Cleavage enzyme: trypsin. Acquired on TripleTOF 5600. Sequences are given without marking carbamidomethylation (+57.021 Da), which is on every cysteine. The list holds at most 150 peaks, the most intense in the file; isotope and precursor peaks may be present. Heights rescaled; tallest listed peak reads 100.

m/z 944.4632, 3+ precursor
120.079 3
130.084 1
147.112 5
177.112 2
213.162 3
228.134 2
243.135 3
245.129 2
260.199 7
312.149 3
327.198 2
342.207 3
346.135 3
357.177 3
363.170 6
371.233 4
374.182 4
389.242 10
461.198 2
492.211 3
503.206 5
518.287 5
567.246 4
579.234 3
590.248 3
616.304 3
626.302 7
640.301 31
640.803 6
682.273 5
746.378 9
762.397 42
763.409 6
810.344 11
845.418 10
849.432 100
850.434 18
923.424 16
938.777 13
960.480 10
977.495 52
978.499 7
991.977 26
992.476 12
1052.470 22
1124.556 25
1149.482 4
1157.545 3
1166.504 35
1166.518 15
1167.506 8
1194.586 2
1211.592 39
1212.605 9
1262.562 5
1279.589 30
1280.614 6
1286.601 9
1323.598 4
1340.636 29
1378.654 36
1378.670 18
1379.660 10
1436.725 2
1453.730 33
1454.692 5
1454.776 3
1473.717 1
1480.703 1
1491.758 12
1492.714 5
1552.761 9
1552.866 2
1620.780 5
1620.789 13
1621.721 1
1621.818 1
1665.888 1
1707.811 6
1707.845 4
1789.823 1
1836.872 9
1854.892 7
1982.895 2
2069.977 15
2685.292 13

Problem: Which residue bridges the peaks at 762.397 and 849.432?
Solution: The gap is 87.035, which matches serine (S), residue mass 87.032.

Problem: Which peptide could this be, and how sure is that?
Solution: {"DLSNHDQIENIVIESFQSPFEEIK": 0.99}

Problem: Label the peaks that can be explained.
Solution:
147.112 → y1
260.199 → y2
389.242 → y3
518.287 → y4
762.397 → y6
849.432 → y7
977.495 → y8
1124.556 → y9
1211.592 → y10
1340.636 → y11
1453.730 → y12
1552.761 → y13
1665.888 → y14
567.246 → b5
682.273 → b6
810.344 → b7
923.424 → b8
1052.470 → b9
1166.504 → b10
1279.589 → b11
640.301 → b11++
1378.654 → b12
1491.758 → b13
746.378 → b13++
1620.789 → b14
1707.811 → b15
1854.892 → b16
991.977 → b17++
2069.977 → b18
1157.545 → b20++
1286.601 → b22++
2685.292 → b23
130.084 → y1-NH3
371.233 → y3-H2O
960.480 → y8-NH3
1194.586 → y10-NH3
1323.598 → y11-NH3
1149.482 → b10-NH3
1262.562 → b11-NH3
1473.717 → b13-H2O
845.418 → b15-H2O++
1836.872 → b16-H2O
938.777 → precursor-NH3+++
213.162 → internal-IV
228.134 → internal-NI
243.135 → internal-IE
245.129 → internal-PF
357.177 → internal-DQI
492.211 → internal-ESFQ
120.079 → F immonium
640.803 → b11++ isotope
850.434 → y7 isotope
978.499 → y8 isotope
992.476 → b17++ isotope
1167.506 → b10 isotope
1212.605 → y10 isotope
1379.660 → b12 isotope

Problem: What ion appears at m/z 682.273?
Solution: m/z 682.273 is labelled b6, which refers to the first 6 residues (DLSNHD), charge 1+.